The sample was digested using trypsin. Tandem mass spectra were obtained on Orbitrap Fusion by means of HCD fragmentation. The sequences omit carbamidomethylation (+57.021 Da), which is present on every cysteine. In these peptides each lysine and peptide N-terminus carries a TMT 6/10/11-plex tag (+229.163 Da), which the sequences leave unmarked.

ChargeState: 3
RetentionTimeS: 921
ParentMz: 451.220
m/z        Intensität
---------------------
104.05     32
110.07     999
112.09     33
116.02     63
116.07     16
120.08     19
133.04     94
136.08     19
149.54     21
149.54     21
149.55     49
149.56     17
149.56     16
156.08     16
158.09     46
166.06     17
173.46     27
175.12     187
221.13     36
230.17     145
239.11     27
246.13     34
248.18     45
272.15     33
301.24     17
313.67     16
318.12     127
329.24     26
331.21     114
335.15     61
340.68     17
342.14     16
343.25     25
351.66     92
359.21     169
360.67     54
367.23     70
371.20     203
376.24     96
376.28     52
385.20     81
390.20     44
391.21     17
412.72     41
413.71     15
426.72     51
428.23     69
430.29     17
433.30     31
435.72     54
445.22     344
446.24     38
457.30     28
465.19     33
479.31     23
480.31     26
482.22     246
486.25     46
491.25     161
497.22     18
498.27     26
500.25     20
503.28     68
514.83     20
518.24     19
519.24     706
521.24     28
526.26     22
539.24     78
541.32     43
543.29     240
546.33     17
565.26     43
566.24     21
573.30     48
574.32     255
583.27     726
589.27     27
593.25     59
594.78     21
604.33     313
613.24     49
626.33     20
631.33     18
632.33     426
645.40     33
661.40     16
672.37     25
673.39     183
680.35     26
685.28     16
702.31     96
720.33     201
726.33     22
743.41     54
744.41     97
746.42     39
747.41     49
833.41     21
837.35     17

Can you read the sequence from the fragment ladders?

A neutral mass of 1350.638 Da follows from the precursor at m/z 451.220 with charge 3+.

y series, read from the C-terminus, beginning at water plus a proton (19.018):
y1 175.12: +156.10 = R
y2 335.15: +160.03 = C(+57.02)
y3 482.22: +147.07 = F
y4 583.27: +101.05 = T
y5 720.33: +137.06 = H
y6 833.41: +113.08 = L/I
From the last y ion up to MH+: 518.24 = possibly C(+57.02) + E, after taking off the terminal +229.16

Beginning at a proton (1.007), read the b ions from the N-terminus:
b1 359.21: +358.20 = E with the terminal +229.16
b2 519.24: +160.03 = C(+57.02)
b3 632.33: +113.09 = L/I

The spectrum is assigned to ECLHTFCR, calculated mass 1350.638 Da. Caveat: nothing in these steps tells L from I.

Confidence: 99%
What each peak is: 175.12 -> y1 | 335.15 -> y2 | 482.22 -> y3 | 583.27 -> y4 | 720.33 -> y5 | 360.67 -> y5++ | 833.41 -> y6 | 497.22 -> y7++ | 359.21 -> b1 | 519.24 -> b2 | 632.33 -> b3 | 385.20 -> b4++ | 435.72 -> b5++ | 589.27 -> b7++ | 158.09 -> y1-NH3 | 318.12 -> y2-NH3 | 465.19 -> y3-NH3 | 565.26 -> y4-H2O | 566.24 -> y4-NH3 | 702.31 -> y5-H2O | 351.66 -> y5-H2O++ | 426.72 -> b5-H2O++ | 500.25 -> b6-H2O++ | 491.25 -> a2 | 604.33 -> a3 | 445.22 -> prec-H2O+++ | 239.11 -> int. HT | 110.07 -> immonium H | 112.09 -> immonium R-NH3 | 120.08 -> immonium F | 133.04 -> immonium C(cam) | 230.17 -> tag ion